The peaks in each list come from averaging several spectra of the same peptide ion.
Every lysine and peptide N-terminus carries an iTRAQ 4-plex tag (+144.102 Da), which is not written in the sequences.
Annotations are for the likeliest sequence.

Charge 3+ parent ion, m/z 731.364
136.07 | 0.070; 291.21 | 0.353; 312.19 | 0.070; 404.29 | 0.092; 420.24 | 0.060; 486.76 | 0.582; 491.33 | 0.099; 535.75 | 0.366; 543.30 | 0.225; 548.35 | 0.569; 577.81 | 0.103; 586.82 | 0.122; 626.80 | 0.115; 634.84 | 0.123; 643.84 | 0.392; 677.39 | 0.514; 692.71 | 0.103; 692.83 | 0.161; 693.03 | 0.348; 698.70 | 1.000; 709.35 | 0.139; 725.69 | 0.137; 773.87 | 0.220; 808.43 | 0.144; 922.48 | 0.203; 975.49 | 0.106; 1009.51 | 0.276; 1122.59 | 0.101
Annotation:
y1: 291.21
y2: 404.29
y3: 491.33
y4: 548.35
y5: 677.39
y6: 808.43
y7: 922.48
y8: 1009.51
y9: 1122.59
b6++: 535.75
b9++: 692.83
b3-H3PO4++: 312.19
b6-H3PO4++: 486.76
b7-H3PO4++: 543.30
b8-H3PO4++: 586.82
b8-H2O++: 626.80
b9-H3PO4++: 643.84
b10-H3PO4++: 709.35
b11-H3PO4++: 773.87
precursor-H3PO4+++: 698.70
precursor-NH3+++: 725.69
Candidate: HKS[+79.9663]FSDISNMEGSLK
Conf.: more likely than not, 80%
Next best: HKSFS[+79.9663]DISNMEGSLK, less likely, 15%
The peaks do not settle the modification site.

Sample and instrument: Sampled organism(s): Plasmodium falciparum. Fragmentation | HCD.